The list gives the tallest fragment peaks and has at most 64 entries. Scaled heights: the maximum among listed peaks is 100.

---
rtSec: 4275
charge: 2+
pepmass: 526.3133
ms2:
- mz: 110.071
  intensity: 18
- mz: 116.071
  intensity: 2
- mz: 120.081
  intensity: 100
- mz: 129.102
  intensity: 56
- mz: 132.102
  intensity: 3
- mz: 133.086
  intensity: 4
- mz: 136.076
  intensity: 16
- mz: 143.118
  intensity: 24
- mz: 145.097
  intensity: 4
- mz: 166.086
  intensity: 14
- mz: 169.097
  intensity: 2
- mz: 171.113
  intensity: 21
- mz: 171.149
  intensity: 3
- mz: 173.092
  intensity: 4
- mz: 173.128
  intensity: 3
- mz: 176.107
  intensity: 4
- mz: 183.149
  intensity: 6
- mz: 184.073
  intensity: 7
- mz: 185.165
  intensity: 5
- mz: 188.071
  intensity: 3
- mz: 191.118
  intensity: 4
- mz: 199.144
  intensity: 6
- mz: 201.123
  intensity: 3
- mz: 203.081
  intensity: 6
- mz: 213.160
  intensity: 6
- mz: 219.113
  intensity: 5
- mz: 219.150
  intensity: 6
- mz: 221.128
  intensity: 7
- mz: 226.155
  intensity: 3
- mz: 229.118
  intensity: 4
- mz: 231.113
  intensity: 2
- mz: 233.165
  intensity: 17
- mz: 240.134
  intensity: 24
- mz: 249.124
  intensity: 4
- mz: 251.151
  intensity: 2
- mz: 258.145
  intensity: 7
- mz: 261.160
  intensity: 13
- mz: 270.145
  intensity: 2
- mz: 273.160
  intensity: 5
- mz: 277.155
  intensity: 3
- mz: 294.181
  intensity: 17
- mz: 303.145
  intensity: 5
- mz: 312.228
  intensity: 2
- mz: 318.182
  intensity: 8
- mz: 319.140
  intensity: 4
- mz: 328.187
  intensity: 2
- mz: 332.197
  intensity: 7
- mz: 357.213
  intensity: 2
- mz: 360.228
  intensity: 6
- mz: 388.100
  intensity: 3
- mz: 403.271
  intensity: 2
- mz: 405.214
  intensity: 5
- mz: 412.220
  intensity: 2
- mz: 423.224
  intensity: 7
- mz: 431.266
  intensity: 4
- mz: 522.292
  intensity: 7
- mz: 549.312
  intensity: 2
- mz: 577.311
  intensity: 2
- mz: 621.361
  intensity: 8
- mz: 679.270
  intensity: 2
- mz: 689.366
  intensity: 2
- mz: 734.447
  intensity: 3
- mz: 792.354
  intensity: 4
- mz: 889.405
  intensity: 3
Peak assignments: y1 at 166.086, y2 at 294.181, y3 at 423.224, y4 at 522.292, y5 at 621.361, y6 at 734.447, b2 at 171.113, b3 at 318.182, b4 at 431.266, y2-NH3 at 277.155, y3-H2O at 405.214, a2 at 143.118, a4 at 403.271, int. VV-CO at 171.149, int. LV-CO at 185.165, int. AF-CO at 191.118, int. VV at 199.144, int. VE-CO at 201.123, int. LV at 213.160, int. AF at 219.113, int. VE at 229.118, int. FL-CO at 233.165, int. EK-H2O at 240.134, int. EK at 258.145, int. FL at 261.160, int. LVV at 312.228, int. VVE at 328.187, int. AFL at 332.197, int. VEK at 357.213, int. FLV at 360.228, immonium F at 120.081
Best candidate: VAFLVVEKF, 0.99
Modified residues: none
Monoisotopic mass: 1050.6114 Da
Error: +0.6 ppm
Bond coverage: 7 of 8
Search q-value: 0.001
Protein: Zinc transporter SLC39A7 (SLC39A7, Q92504)
Residues: 228-236
Neutral mass: 1050.612 Da

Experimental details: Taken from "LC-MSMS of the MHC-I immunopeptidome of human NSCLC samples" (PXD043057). The material is from Homo sapiens. Frozen tumor tissue homogenized in CHAPS lysis buffer; MHC I complexes immunoprecipitated with W6/32 antibody beads, acid-eluted, peptides desalted on C18 stage tips; label-free nanoLC-MS/MS (C18, positive mode) on Q Exactive HF or Orbitrap Exploris 480. The peptides under study were measured in the absence of a protease digestion step.